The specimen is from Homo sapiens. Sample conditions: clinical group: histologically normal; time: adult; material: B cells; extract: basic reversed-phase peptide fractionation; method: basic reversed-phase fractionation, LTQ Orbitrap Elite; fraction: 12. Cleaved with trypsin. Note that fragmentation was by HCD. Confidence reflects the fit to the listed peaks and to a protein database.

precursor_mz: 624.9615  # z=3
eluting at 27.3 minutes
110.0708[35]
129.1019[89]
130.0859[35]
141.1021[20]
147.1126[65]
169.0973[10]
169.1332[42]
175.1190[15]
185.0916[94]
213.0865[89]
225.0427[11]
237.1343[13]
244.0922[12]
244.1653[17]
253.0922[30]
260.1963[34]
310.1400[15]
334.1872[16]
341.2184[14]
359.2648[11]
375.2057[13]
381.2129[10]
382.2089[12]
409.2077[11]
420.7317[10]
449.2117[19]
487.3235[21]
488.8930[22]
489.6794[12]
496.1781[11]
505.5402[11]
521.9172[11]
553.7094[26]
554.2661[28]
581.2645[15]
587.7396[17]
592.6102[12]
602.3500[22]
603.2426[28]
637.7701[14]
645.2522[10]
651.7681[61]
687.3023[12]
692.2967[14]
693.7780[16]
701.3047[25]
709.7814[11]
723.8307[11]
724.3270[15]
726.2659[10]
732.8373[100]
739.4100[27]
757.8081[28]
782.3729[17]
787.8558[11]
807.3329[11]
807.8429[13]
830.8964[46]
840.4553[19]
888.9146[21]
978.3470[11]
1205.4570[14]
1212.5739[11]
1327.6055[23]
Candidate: PDPVHN[Deamidated]NEETHDQVLK
Conf.: 0.85
Other candidates: PDPVHNN[Deamidated]EETHDQVLK (0.15)
These differ only in where the modification sits.
Mods: deamidation on N6
Elemental formula: C79H121N23O30
Theoretical neutral mass: 1871.8650 Da
Precursor mass error: -1.2 ppm
Matched intensity: 69%
Source protein: Large ribosomal subunit protein mL42 (MRPL42, Q9Y6G3)
Residues: 78-93
Measured neutral mass: 1871.863 Da
Order not fixed by the main ion series: N7-E9
Peak assignments, taking the likeliest candidate:
732.8373,y12 2+
185.0916,a2
129.1019,y1-H2O
213.0865,b2
147.1126,y1
830.8964,y14 2+
130.0859,y1-NH3
110.0708,immonium H
260.1963,y2
253.0922,int HN[Deamidated]
757.8081,b13 2+
554.2661,y14 3+
739.4100,y6
1327.6055,y11
602.3500,y5
487.3235,y4
840.4553,y7
449.2117,int DPVH
782.3729,y13 2+
244.1653,y4 2+
693.7780,b12 2+
334.1872,int PVH
724.3270,y12-NH3 2+
310.1400,b3
692.2967,int PVHN[Deamidated]NE
341.2184,int QVL
237.1343,int VH
244.0922,int NE
592.6102,y15 3+
723.8307,y12-H2O 2+
359.2648,y3
409.2077,b4
521.9172,y13 3+
1212.5739,y10
496.1781,int HN[Deamidated]NE
381.2129,a4
420.7317,y7 2+